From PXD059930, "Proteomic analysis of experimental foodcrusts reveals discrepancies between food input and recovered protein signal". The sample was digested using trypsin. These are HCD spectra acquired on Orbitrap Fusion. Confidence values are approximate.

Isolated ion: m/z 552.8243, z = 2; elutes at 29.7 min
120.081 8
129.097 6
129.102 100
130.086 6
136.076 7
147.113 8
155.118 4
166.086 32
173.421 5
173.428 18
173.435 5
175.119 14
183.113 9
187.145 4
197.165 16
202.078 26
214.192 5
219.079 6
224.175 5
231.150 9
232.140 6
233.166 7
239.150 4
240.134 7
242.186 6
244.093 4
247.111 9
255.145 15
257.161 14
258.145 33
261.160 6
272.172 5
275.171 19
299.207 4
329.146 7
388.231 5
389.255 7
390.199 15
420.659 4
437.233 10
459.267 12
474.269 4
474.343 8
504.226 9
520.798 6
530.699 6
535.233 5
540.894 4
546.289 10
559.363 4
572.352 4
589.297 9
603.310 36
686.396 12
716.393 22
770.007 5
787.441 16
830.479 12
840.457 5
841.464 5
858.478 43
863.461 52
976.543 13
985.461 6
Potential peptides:
#1 KIFLGGVDQK | 0.99
PTMs: none | Formula: C51H85N13O14 | Calculated monoisotopic mass: 1103.6339 Da | Matched intensity: 49% | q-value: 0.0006 | From protein: ADP/ATP translocase (slc25a4, B5DGZ1) | Protein positions: 97-106 | Observed mass: 1103.634 Da
Matched peaks: 147.113 (y1) | 275.171 (y2) | 390.199 (y3) | 546.289 (y5) | 603.310 (y6) | 716.393 (y7) | 863.461 (y8) | 976.543 (y9) | 242.186 (b2) | 389.255 (b3) | 559.363 (b5) | 830.479 (b8) | 129.102 (y1-18) | 130.086 (y1-17) | 257.161 (y2-18) | 258.145 (y2-17) | 224.175 (b2-18) | 214.192 (a2) | 329.146 (int(GGVD)) | 120.081 (imm. F)